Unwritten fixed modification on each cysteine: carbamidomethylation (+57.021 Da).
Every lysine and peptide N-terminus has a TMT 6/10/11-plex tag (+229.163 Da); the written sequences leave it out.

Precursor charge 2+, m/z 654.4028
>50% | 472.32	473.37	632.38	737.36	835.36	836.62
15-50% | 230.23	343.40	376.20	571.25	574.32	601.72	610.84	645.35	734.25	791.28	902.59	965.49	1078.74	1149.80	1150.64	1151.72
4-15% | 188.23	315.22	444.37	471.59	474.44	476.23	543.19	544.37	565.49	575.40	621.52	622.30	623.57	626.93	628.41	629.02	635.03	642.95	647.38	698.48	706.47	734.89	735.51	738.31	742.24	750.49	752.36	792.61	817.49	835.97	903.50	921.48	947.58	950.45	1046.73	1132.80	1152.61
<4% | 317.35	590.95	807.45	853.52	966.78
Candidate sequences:
#1 LEVYTPK: 99%
Molecular formula: C56[13C]8H104N10[15N]2O16
Monoisotopic mass: 1306.7902 Da
Error: +0.6 ppm
Matched intensity: 57%
Bond coverage: 6 of 6
Protein's organism: Homo sapiens
Specificity: one end was not made by the enzyme
Order not fixed by the main ion series: none
Peak annotations: y2 473.37, b2 472.32, y4 737.36, y5 836.62, b5 835.36, b3 571.25, y6 965.49, b4 734.25, precursor-H2O(2+) 645.35, y3 574.32, y1 376.20, b1 343.40, a1 315.22, b5-H2O 817.49, y4 isotope 738.31, y3 isotope 575.40, y2 isotope 474.44, a2 444.37, a3 543.19, y6-H2O 947.58, a4 706.47, a5 807.45

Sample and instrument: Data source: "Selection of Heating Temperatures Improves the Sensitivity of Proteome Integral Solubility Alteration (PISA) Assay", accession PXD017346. Species of origin: Homo sapiens. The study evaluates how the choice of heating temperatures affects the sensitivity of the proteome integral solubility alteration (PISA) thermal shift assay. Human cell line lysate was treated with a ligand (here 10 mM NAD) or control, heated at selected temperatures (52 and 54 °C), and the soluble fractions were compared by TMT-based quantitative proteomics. The sample: material: cell line lysate. enzyme=trypsin. The spectra come from Orbitrap Fusion, and fragmentation was by CID. Fragment masses are of low resolution, good to about 0.5 m/z.